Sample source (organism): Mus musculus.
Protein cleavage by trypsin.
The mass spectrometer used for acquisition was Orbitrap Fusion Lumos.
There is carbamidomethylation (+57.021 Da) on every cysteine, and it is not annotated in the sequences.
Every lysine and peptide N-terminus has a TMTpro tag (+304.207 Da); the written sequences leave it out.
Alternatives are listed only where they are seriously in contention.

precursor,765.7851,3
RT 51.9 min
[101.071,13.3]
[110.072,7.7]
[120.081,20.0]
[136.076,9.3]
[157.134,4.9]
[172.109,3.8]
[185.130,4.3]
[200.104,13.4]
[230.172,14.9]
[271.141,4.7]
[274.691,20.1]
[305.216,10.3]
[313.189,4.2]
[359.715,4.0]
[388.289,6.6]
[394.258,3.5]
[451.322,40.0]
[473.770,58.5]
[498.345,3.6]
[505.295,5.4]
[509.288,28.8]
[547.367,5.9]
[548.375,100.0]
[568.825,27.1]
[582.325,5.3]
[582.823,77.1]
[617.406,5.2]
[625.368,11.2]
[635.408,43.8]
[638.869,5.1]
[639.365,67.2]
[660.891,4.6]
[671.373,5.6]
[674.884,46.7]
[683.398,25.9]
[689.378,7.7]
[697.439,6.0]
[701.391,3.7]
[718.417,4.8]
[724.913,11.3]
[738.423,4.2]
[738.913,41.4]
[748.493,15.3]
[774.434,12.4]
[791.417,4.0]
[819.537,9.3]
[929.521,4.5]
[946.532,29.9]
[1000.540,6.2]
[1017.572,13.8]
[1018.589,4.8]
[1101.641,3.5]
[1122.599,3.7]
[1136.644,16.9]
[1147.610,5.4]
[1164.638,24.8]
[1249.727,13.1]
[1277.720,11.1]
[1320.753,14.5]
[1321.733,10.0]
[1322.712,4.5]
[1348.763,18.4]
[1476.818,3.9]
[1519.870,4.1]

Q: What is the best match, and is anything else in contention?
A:
1) RQELDAFLAQALSPK (prob. 99%)

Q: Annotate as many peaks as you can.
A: 548.375 y2+; 582.823 b7++; 639.365 b8++; 473.770 b5++; 674.884 b9++; 635.408 y3+; 738.913 b10++; 451.322 y1+; 946.532 b5+; 509.288 b6++; 1164.638 b7+; 274.691 y2++; 120.081 imm. F; 1348.763 b9+; 1136.644 a7+; 748.493 y4+; 1017.572 b6+; 200.104 int. AQ; 101.071 imm. Q; 1249.727 a8+; 774.434 b11++; 1277.720 b8+; 305.216 tag ion; 819.537 y5+; 1000.540 b6-NH3+; 1147.610 b7-NH3+; 157.134 int. LA-CO; 718.417 b3+; 271.141 int. AQA; 185.130 int. LA; 313.189 int. LAQ; 359.715 b3++; 1476.818 b10+; 172.109 int. AQ-CO; 701.391 b3-NH3+

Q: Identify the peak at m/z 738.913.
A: m/z 738.913 is assigned as b10++, that is, the first 10 residues (RQELDAFLAQ), charge 2+.